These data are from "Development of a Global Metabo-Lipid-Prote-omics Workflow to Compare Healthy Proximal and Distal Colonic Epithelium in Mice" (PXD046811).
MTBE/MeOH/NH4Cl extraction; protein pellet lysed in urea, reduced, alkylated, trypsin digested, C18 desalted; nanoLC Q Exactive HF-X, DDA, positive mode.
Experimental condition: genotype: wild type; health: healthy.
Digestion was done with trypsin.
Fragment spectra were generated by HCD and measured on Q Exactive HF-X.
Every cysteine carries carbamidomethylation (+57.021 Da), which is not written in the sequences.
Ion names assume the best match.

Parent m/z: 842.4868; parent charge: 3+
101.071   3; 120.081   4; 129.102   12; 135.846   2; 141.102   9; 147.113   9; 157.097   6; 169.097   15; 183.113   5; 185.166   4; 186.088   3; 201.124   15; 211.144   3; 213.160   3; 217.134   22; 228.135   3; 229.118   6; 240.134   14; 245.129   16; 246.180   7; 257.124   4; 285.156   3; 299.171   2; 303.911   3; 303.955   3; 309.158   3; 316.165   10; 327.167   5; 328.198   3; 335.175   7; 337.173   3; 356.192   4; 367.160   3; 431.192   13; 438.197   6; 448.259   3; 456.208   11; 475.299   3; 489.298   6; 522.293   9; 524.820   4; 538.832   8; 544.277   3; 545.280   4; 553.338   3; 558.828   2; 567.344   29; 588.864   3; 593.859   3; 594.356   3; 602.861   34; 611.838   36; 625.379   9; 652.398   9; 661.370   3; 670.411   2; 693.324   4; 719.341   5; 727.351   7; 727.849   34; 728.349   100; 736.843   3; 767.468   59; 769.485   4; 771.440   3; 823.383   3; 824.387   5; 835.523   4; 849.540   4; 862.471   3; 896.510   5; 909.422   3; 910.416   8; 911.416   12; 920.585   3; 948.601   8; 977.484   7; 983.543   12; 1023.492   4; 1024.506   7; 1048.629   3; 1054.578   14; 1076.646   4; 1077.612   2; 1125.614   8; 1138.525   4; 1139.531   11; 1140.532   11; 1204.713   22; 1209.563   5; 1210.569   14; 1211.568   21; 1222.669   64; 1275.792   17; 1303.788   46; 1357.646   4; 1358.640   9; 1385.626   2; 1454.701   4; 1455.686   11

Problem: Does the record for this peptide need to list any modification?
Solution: No, there is none to report.

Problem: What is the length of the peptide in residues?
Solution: The peptide is 26 residues long.

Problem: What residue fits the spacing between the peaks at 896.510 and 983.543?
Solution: Observed difference: 87.033. Matching residue: serine (S). Residue mass: 87.032.

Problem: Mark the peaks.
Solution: y12 1222.669 | y7 767.468 | b14 1303.788 | y12++ 611.838 | b13++ 602.861 | b12++ 567.344 | b13 1204.713 | a14 1275.792 | PA internal 169.097 | PAA internal 240.134 | y10 1054.578 | y9 983.543 | a2 129.102 | PAASE internal 456.208 | y1 147.113 | PPVLD internal 522.293 | b14++ 652.398 | b7 625.379 | PA-CO internal 141.102 | b10 948.601 | b11++ 538.832 | y11 1125.614 | y2 246.180 | b2 157.097 | y8 896.510 | PAAS internal 327.167 | QGA internal 257.124 | b5 356.192 | b9 835.523 | VL-CO internal 185.166 | b3 228.135 | QG internal 186.088 | a5 328.198 | VL internal 213.160 | b4 285.156 | y13++ 661.370 | b13-H2O++ M+1 594.356 | PL internal 211.144 | b13-H2O++ 593.859 | Q immonium 101.071 | b12-NH3++ 558.828 | LQG internal 299.171 | y6 670.411

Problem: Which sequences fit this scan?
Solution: GVAGALRPLLQGAVPAASEPPVLDVK, probability 0.99
Probably mixed in: EVPFADLSNMEIGMK (2+), giving b2 229.118 | y3 335.175 | y4 448.259 | b5 544.277 | y8 909.422